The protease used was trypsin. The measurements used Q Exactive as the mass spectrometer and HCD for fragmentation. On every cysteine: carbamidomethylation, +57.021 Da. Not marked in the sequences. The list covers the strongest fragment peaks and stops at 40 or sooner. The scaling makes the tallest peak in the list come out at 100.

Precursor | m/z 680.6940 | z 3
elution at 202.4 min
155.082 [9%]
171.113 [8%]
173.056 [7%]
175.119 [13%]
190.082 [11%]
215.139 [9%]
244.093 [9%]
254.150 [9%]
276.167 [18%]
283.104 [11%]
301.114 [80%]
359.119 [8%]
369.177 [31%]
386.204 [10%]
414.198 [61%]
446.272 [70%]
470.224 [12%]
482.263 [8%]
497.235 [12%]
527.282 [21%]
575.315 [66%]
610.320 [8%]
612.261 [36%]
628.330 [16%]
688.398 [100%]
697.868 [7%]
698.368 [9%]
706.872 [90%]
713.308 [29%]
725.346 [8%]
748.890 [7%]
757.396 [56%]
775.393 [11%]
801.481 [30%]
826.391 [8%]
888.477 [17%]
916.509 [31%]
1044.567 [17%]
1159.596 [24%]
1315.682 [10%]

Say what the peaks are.
175.119 -> y1, 276.167 -> y2, 446.272 -> y4, 575.315 -> y5, 688.398 -> y6, 801.481 -> y7, 916.509 -> y8, 1044.567 -> y9, 1159.596 -> y10, 1315.682 -> y12, 706.872 -> y13(2+), 757.396 -> y14(2+), 173.056 -> b2, 301.114 -> b3, 414.198 -> b4, 527.282 -> b5, 628.330 -> b6, 697.868 -> y13-H2O(2+), 748.890 -> y14-NH3(2+), 283.104 -> b3-H2O, 610.320 -> b6-H2O, 386.204 -> a4, 155.082 -> internal PG, 171.113 -> internal GI, 215.139 -> internal IT, 244.093 -> internal DQ, 254.150 -> internal PGV, 359.119 -> internal DQD, 369.177 -> internal PGVD, 497.235 -> internal PGVDQ, 612.261 -> internal PGVDQD, 698.368 -> y13-H2O(2+) M+1

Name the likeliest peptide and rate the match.
DGQLITPGVDQDILEGITR
Match confidence: confident, 99%

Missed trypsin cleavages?
Count: 0.

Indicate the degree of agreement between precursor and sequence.
Taking 680.6918 as the calculated m/z, the error equals +3.3 ppm.

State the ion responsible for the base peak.
mz=688.398; ion=y6; description=the last 6 residues (LEGITR), charge 1+